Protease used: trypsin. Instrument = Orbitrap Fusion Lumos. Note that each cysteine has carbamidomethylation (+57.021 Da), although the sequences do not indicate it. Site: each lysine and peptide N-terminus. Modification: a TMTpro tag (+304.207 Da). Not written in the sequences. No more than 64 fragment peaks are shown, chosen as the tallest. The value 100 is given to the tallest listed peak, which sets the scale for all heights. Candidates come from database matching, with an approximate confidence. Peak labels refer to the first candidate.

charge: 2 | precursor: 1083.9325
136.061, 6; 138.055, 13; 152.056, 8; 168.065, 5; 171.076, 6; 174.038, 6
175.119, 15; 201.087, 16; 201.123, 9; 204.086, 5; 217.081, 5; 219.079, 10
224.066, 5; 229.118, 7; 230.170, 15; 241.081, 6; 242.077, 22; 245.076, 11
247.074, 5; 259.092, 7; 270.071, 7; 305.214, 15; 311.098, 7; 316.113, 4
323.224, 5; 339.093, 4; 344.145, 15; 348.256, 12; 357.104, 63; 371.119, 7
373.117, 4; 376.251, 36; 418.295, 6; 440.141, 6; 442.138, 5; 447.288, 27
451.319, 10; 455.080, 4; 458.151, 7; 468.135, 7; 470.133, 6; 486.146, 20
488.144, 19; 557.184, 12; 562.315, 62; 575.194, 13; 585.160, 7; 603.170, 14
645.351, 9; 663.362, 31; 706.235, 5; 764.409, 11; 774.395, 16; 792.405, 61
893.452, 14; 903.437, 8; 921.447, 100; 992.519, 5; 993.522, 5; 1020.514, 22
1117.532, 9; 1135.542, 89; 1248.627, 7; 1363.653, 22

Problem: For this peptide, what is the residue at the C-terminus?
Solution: That is alanine (A).

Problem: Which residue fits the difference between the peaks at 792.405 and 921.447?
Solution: The two peaks differ by 129.042; this matches glutamate (E), residue mass 129.043.

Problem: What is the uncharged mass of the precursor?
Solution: Subtract 1.00728 from the m/z and multiply the result by 2: 2165.850 Da.

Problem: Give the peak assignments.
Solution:
376.25: b1 +A
447.29: b2 +A
562.32: b3 +D
663.36: b4 +T
792.41: b5 +E
921.45: b6 +E
1020.51: b7 +V
1135.54: b8 +D
1248.63: b9 +I
1363.65: b10 +D
201.09: y2-H2O
316.11: y3-H2O
575.19: y6-H3PO4
706.24: y7-H3PO4
645.35: b4-H2O
774.40: b5-H2O
903.44: b6-H2O
1117.53: b8-H2O
348.26: a1
764.41: a5
893.45: a6
992.52: a7
201.12: internal EV-CO
217.08: internal DT
219.08: internal DM-CO
229.12: internal EV
241.08: internal EE-H2O
245.08: internal DE
247.07: internal DM
259.09: internal EE
344.15: internal EVD
455.08: internal DS(+79.97)GD
305.21: whole tag
993.52: a7 13C

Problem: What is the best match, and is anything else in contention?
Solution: AADTEEVDIDMDS(+79.97)GDEA
Certainty: confident, 99%

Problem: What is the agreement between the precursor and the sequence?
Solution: Theoretical m/z 1083.9333; mass error -0.7 ppm.

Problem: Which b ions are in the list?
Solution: b1, b2, b3, b4, b5, b6, b7, b8, b9 and b10.

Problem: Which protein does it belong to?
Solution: Methyl-CpG-binding domain protein 2 (Mbd2, Q9Z2E1), residues 398 to 414.

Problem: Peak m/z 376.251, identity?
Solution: It is b1 at m/z 376.251: the first residue (A), charge 1+.